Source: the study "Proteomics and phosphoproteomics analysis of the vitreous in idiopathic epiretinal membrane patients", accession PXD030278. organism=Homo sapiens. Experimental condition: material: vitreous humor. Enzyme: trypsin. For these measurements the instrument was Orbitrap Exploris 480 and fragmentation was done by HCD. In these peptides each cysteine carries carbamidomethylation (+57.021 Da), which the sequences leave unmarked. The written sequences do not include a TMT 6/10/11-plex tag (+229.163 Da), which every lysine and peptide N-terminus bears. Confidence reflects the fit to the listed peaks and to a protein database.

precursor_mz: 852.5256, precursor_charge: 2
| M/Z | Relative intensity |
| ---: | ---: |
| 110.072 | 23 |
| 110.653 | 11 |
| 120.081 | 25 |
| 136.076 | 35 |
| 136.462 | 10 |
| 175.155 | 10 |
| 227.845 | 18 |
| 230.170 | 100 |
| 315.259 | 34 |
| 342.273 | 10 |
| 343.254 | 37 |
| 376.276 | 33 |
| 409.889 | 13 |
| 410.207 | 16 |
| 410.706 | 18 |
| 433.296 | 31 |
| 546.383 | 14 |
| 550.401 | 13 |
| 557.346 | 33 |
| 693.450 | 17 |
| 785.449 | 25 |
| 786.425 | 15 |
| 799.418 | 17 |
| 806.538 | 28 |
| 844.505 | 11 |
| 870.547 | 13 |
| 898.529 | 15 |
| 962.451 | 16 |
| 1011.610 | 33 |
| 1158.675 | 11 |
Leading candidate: IVDNNILFLGK - 0.99
Modifications: only the fixed ones | Calculated monoisotopic mass: 1703.0387 Da | Error: -1.2 ppm | Matched intensity: 64% | Specificity: one end was not made by the enzyme | Order not shown by the fragments: V2-D3
Annotated peaks:
376.276 y1
433.296 y2
546.383 y3
693.450 y4
806.538 y5
343.254 b1
557.346 b3
785.449 b5
898.529 b6
1011.610 b7
1158.675 b8
315.259 a1
120.081 Imm-F
230.170 cleaved tag